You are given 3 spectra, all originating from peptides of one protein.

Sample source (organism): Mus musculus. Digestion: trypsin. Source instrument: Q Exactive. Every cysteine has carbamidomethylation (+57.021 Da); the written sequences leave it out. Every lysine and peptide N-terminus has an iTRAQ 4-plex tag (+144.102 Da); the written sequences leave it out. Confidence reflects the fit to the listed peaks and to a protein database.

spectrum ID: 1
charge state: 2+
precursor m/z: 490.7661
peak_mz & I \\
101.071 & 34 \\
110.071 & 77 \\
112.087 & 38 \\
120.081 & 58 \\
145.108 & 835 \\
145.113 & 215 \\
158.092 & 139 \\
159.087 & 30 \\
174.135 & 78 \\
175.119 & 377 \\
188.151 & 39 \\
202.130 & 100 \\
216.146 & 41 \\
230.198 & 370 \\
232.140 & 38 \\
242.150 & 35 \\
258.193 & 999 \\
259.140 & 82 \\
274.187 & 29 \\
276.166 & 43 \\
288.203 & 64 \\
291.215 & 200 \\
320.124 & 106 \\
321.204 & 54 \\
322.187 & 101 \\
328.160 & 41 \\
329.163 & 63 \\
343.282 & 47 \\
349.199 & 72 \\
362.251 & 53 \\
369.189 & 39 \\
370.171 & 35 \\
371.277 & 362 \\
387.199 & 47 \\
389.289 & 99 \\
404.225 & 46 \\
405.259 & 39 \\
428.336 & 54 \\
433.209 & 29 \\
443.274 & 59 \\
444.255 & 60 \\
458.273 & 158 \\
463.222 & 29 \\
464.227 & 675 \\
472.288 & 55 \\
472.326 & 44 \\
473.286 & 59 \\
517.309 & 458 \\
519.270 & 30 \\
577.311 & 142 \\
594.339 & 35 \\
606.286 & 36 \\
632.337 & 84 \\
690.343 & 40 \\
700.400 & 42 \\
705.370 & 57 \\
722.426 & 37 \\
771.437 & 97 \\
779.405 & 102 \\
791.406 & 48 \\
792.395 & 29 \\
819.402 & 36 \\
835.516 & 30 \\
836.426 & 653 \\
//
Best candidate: GFDIQTR
Confidence: high
Fragment annotation:
mz,ion
145.108,tag ion
464.227,b3
517.309,y4
175.119,y1
577.311,b4
158.092,y1-NH3
779.405,y6
202.130,b1
632.337,y5
259.140,y2-NH3
174.135,a1
349.199,b2
120.081,F immonium
705.370,b5
321.204,a2
387.199,y3-NH3
404.225,y3
276.166,y2
112.087,R-NH3 immonium
101.071,Q immonium

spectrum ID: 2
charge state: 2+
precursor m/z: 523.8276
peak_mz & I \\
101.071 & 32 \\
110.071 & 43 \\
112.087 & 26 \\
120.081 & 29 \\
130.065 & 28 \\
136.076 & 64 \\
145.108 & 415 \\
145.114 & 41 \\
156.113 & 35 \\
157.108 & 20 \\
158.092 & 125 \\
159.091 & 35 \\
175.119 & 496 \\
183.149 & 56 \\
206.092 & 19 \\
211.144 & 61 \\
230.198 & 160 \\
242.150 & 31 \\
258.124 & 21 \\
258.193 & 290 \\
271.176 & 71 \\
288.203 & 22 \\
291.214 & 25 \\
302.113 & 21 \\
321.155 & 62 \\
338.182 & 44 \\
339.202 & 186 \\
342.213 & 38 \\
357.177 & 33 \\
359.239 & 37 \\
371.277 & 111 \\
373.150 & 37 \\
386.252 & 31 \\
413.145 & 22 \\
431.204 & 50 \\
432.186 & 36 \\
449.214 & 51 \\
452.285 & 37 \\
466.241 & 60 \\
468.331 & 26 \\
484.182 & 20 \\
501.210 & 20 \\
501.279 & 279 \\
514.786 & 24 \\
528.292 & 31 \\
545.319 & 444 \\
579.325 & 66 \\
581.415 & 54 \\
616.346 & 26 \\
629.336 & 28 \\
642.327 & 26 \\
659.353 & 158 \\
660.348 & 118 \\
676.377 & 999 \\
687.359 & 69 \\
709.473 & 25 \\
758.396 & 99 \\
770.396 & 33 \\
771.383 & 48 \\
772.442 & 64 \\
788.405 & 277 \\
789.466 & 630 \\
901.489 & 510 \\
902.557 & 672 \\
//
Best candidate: ILPLQYR
Confidence: high
Fragment annotation:
mz,ion
676.377,y5
789.466,y6
175.119,y1
145.108,tag ion
258.193,b1
339.202,int. PLQ
230.198,a1
659.353,y5-NH3
158.092,y1-NH3
371.277,b2
579.325,y4
136.076,Y immonium
772.442,y6-NH3
321.155,y2-NH3
211.144,int. LP
466.241,y3
183.149,int. LP-CO
581.415,b4
449.214,y3-NH3
338.182,y2
452.285,int. LPLQ
101.071,Q immonium
242.150,int. LQ
468.331,b3
112.087,R-NH3 immonium
709.473,b5
157.108,y1-H2O

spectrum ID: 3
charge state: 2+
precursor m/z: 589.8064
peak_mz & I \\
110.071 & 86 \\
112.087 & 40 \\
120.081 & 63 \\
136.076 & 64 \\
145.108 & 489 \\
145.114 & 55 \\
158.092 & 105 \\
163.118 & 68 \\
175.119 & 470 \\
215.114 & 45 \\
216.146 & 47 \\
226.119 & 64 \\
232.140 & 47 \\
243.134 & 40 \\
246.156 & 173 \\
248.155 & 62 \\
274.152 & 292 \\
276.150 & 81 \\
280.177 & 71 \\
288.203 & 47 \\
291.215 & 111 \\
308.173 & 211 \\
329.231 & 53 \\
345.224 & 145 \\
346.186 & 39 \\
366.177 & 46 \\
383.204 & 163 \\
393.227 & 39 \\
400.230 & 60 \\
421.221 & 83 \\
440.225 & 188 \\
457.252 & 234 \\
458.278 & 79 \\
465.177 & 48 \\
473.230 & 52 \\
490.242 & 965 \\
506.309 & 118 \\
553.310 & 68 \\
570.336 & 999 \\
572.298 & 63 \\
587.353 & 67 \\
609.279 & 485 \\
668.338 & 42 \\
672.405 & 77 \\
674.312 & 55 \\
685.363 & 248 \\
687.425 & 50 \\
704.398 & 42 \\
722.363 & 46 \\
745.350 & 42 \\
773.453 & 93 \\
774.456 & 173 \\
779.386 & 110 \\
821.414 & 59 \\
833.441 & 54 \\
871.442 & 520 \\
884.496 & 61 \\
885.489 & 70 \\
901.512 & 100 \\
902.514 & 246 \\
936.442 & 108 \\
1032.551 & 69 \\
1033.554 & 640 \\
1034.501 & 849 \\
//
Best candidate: YWDIGPQR
Confidence: high
Fragment annotation:
mz,ion
570.336,y5
871.442,y7
145.108,tag ion
609.279,b3
175.119,y1
685.363,y6
457.252,y4
308.173,b1
440.225,y4-NH3
383.204,y3-NH3
779.386,b5
158.092,y1-NH3
280.177,a1
553.310,y5-NH3
136.076,Y immonium
400.230,y3
722.363,b4
668.338,y6-NH3
112.087,R-NH3 immonium

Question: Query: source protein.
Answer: Beta-galactosidase-1-like protein 3 (Glb1l3, A2RSQ1).

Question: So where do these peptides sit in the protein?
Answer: ILPLQYR (184-190), YWDIGPQR (586-593), GFDIQTR (618-624).

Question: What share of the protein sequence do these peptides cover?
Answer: That is 22 of 649 residues, so 3%.